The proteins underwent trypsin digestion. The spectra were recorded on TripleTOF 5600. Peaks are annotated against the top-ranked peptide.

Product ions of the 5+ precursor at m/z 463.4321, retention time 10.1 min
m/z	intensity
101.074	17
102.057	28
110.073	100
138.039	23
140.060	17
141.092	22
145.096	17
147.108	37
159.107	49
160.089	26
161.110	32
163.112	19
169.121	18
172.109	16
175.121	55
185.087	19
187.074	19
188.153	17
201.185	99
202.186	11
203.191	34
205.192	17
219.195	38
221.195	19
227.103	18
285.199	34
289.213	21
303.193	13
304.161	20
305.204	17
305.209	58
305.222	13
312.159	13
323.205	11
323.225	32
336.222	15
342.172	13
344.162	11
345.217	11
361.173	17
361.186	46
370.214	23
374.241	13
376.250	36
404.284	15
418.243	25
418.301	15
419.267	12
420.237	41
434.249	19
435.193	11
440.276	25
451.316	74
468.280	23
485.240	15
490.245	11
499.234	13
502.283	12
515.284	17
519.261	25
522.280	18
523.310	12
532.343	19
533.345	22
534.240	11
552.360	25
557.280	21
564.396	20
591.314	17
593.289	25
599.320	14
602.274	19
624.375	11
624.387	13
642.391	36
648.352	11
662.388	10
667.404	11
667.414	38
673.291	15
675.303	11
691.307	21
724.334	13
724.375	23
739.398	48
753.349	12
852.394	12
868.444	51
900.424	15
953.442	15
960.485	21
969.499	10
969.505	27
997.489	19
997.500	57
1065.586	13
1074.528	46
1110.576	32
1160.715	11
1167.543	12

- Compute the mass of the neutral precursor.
  Applying (m/z − 1.00728) × 5 yields 2312.124 Da.

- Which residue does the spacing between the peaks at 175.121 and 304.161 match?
  The gap comes to 129.040. The residue that fits is glutamate (E), residue mass 129.043.

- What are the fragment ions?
  y1: 175.12
y2: 304.16
y3: 361.19
y5: 519.26
y7: 691.31
y9: 960.49
y10: 1074.53
b1: 468.28
b2: 624.38
b3: 739.40
b4: 868.44
b5: 997.49
b6: 1110.58
y3-NH3: 344.16
y7-H2O: 673.29
y11-H2O++: 593.29
b5-H2O++: 490.25
a1: 440.28
a5: 969.50
imm E: 102.06

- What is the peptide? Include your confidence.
  1) [+304.2054]-YRN[+0.9840]EELENLRGDGTGER (90%)
2) [+304.2054]-YR[+0.9840]NEELENLRGDGTGER (10%)

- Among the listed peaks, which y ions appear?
  y1, y2, y3, y5, y7, y9 and y10.

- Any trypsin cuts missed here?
  Missed cleavages: 2; C-terminal to R2 and R10.

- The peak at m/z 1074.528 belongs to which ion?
  m/z 1074.528: y10, the last 10 residues (NLRGDGTGER), charge 1+.

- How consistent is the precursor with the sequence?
  The computed m/z is 463.4333; the error is therefore -2.5 ppm.